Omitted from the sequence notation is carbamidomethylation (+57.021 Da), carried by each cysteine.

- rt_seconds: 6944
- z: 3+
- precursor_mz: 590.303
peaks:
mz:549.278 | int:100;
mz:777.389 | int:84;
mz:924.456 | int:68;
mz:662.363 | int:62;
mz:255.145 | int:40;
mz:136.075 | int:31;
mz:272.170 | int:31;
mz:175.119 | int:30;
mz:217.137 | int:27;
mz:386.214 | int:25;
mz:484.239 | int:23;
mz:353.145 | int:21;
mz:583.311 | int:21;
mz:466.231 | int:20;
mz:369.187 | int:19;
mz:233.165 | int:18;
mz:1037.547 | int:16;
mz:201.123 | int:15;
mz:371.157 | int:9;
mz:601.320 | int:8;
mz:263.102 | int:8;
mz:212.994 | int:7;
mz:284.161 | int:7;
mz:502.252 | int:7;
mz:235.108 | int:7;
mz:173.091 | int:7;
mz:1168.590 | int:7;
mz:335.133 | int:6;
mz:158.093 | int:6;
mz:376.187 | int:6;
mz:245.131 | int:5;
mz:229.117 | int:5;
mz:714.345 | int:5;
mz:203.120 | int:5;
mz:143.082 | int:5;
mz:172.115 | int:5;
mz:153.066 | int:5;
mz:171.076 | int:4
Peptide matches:
  EASTLVMLFDIYNPR (50%)
  EASTLVMIFDIYNPR (50%)
The sequence fits with Ile and with Leu.
Observed mass: 1767.887 Da
Peak identities (best match):
136.075	immonium Y
158.093	y1-NH3
173.091	a2
175.119	y1
201.123	int DI-CO
217.137	int ML-CO
229.117	int DI
235.108	int FD-CO
245.131	int ML
255.145	y2-NH3
263.102	int FD
272.170	y2
369.187	y3-NH3
371.157	b4-H2O
376.187	int LFD
386.214	y3
484.239	b5-H2O
502.252	b5
549.278	y4
583.311	b6-H2O
601.320	b6
662.363	y5
714.345	b7-H2O
777.389	y6
924.456	y7
1037.547	y8
1168.590	y9

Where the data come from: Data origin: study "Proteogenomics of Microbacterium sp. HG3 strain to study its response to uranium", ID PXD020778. Taxonomy: Microbacterium sp. Enzyme: trypsin. Data acquired on Q Exactive HF.